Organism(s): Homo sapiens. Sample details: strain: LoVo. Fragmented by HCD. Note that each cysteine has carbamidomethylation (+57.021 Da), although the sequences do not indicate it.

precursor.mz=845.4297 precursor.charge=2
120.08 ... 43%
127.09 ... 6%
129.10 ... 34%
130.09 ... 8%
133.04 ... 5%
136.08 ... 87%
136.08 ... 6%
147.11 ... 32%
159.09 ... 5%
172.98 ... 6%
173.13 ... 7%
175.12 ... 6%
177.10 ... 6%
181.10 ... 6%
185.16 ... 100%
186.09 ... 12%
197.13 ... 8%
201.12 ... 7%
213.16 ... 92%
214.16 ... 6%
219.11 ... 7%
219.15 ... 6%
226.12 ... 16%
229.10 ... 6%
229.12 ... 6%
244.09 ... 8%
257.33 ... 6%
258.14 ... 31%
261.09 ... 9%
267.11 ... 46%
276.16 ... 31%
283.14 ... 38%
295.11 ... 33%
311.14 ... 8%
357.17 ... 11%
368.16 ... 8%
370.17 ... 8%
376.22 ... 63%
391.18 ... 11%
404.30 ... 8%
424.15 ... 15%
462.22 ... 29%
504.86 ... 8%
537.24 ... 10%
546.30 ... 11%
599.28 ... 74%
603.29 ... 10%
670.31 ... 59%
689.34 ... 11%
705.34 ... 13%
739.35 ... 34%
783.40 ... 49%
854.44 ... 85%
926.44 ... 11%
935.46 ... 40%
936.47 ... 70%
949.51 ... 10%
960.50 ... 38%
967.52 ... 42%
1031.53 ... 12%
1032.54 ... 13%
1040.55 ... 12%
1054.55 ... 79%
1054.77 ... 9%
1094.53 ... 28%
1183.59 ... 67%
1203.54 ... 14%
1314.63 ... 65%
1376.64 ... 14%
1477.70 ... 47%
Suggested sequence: VIYMESLALAHADEK
Estimated confidence: 0.99
Mods: none
Chemical formula: C75H120N18O24S
Theoretical neutral mass: 1688.8444 Da
Intensity explained: 69%
Cleavages seen: 13 of 14
Source protein: DNA-dependent protein kinase catalytic subunit (PRKDC, P78527)
Position in protein: 1105-1119
Precursor neutral mass: 1688.845 Da
Identified fragments:
ion	m/z
a2	185.16
b2	213.16
immonium Y	136.08
y8	854.44
y10	1054.55
y5	599.28
y11	1183.59
y12	1314.63
b3	376.22
y6	670.31
y7	783.40
y13	1477.70
int. YM-CO	267.11
y9	967.52
y13^2+	739.35
y1-H2O	129.10
int. YM	295.11
y1	147.11
y2-H2O	258.14
y2	276.16
y4	462.22
int. YME	424.15
y3	391.18
int. IYME	537.24
y9-H2O	949.51
int. ME	261.09
y1-NH3	130.09
int. SL-CO	173.13
int. SL	201.12